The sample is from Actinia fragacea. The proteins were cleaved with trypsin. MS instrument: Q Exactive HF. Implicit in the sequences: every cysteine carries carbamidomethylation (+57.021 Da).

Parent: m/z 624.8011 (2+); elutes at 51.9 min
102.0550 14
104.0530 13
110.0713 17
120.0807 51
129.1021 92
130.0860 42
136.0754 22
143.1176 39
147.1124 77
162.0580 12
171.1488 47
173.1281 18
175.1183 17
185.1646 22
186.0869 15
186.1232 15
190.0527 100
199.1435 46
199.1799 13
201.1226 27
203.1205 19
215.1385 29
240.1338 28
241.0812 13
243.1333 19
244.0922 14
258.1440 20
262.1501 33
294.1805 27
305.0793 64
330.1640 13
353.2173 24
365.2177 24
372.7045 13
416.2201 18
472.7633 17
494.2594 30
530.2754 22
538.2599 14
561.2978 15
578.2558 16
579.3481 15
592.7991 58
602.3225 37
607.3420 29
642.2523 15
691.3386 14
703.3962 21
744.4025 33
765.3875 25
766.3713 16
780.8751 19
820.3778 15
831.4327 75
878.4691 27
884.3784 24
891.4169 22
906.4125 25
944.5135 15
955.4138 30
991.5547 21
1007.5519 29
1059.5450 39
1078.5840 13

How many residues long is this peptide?
10 residues long.

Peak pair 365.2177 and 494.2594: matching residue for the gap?
gap=129.0417; residue=glutamate (E); residue mass=129.0426

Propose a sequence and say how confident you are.
(ac)-M(ox)DLSHIEAFK
Assignment confidence: confident, 99%

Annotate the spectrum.
imm E (102.06) | imm M (104.05) | imm H (110.07) | imm F (120.08) | y1-H2O (129.10) | y1-NH3 (130.09) | y1 (147.11) | a1 (162.06) | internal-LS-CO (173.13) | b1 (190.05) | internal-LS (201.12) | internal-IE-CO (215.14) | b2-CH4SO (241.08) | internal-IE (243.13) | y2 (294.18) | b2 (305.08) | y3 (365.22) | y6 2+ (372.70) | y7 2+ (416.22) | y8 2+ (472.76) | y4 (494.26) | y9 2+ (530.28) | b5-CH4SO (578.26) | p-CH4SO 2+ (592.80) | y5 (607.34) | b5 (642.25) | b6-CH4SO (691.34) | y6 (744.40) | b7-CH4SO (820.38) | y7 (831.43) | b7 (884.38) | b8-CH4SO (891.42) | y8 (944.51) | b8 (955.41) | y9 (1059.55)

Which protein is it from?
UTP--glucose-1-phosphate uridylyltransferase (LOC116294383, A0A6P8HQL2, Actinia tenebrosa), residues 1 to 10.

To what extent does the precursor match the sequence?
The error is +1.6 ppm, given a calculated m/z of 624.8001.

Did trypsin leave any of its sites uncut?
No missed sites.